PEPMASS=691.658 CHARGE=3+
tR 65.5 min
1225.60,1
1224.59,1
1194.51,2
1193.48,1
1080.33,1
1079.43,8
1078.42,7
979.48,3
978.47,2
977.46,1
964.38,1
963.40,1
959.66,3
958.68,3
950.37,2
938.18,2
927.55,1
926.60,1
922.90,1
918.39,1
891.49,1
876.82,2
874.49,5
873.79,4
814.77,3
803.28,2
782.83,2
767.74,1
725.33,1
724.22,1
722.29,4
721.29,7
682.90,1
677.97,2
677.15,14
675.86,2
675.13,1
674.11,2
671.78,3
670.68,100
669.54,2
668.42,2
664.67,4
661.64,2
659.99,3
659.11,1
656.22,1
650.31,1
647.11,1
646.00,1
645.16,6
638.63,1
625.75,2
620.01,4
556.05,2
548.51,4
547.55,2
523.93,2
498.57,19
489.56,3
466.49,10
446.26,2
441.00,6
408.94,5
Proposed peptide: [+229.1629]-TDC[+57.0215]DIEDDRLAAM[+15.9949]FR (99%)
Chemical formula: C82[13C]4H138N23[15N]O31S2 | Calculated mass: 2071.9506 Da | Explained intensity: 22% | Bond coverage: 5 of 14 | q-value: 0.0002 | Stretches of unproven order: T1-D2, C3-D4, I5-E6, R9-R15
Peak identities: y7^2+ at 441.00, b2 at 446.26, y8^2+ at 498.57, y9^2+ at 556.05, y11^2+ at 677.15, b4 at 721.29, b4 isotope at 722.29, y8-17 at 978.47, b7 at 1078.42

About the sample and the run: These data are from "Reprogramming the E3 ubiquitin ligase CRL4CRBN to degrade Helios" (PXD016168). The biological material was derived from Homo sapiens. Sample details: run type: fraction series; strain: Jurkat; material: cells; health: T-cell acute lymphoblastic leukemia cell line; time: 4 hours; tmt channels: vehicle (DMSO) x3, ALV1 1 µM, ALV2 1 µM; fraction: 1. The peptides result from digestion with trypsin. Instrument = Orbitrap Fusion Lumos; fragmentation = CID. Fragments were measured at unit resolution, so match them within 0.5 m/z.